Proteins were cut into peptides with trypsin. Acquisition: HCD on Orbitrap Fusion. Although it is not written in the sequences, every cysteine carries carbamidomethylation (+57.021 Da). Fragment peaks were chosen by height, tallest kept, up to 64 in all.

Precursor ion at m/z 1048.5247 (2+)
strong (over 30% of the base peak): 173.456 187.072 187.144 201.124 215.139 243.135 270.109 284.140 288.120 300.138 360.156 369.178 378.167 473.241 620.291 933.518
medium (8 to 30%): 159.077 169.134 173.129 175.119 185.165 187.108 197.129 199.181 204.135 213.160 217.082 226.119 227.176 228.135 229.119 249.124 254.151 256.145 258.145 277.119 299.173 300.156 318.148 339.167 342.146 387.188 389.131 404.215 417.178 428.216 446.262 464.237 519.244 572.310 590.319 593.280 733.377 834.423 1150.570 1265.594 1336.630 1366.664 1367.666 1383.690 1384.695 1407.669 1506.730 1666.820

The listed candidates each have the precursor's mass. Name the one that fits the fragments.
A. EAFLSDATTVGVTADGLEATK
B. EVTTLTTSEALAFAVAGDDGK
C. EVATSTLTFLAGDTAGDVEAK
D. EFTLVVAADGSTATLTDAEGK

D = EFTLVVAADGSTATLTDAEGK. Matching b and y ions: 1 for A, 2 for B, 3 for C and 14 for D.

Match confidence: firm, 99%
Ions assigned: 187.11 -> y2-NH3+, 204.14 -> y2+, 249.12 -> a2+, 270.11 -> TDA-H2O internal, 277.12 -> b2+, 288.12 -> TDA internal, 360.16 -> b3-H2O+, 378.17 -> b3+, 387.19 -> y4-NH3+, 404.22 -> y4+, 473.24 -> b4-H2O+, 519.24 -> y5+, 572.31 -> b5-H2O+, 590.32 -> b5+, 620.29 -> y6+, 733.38 -> y7+, 834.42 -> y8+, 1150.57 -> y12+, 1265.59 -> y13+, 1336.63 -> y14+, 1407.67 -> y15+, 1506.73 -> y16+